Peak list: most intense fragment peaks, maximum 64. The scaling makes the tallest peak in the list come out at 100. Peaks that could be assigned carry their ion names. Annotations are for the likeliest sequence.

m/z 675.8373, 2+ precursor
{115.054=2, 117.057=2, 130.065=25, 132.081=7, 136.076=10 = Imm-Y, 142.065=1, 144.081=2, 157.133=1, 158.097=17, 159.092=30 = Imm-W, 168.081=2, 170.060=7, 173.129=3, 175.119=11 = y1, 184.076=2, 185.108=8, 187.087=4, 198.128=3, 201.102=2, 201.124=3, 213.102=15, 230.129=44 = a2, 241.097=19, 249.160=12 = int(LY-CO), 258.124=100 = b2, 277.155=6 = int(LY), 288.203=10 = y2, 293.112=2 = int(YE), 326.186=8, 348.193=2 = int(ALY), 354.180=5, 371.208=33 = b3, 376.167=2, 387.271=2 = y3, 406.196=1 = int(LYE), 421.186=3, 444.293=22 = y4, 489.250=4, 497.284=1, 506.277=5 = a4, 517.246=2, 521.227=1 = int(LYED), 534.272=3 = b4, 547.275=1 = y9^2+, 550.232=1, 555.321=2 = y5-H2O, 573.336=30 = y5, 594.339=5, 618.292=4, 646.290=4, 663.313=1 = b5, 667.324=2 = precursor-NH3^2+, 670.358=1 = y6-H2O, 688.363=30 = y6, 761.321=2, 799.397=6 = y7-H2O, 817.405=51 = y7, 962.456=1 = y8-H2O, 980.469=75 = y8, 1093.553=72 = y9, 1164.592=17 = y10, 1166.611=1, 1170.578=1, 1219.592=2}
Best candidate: WALYEDEGVIR
Chance of being right: 0.99
Modified residues: none; Formula: C62H91N15O19; Calculated monoisotopic mass: 1349.6616 Da; Error: -1.1 ppm; Bond coverage: 10 of 10; Protein match: NCK-interacting protein with SH3 domain (NCKIPSD, Q9NZQ3); Residues: 401-411; Precursor neutral mass: 1349.660 Da

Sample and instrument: This sample is of Homo sapiens origin. Fragmentation technique: HCD.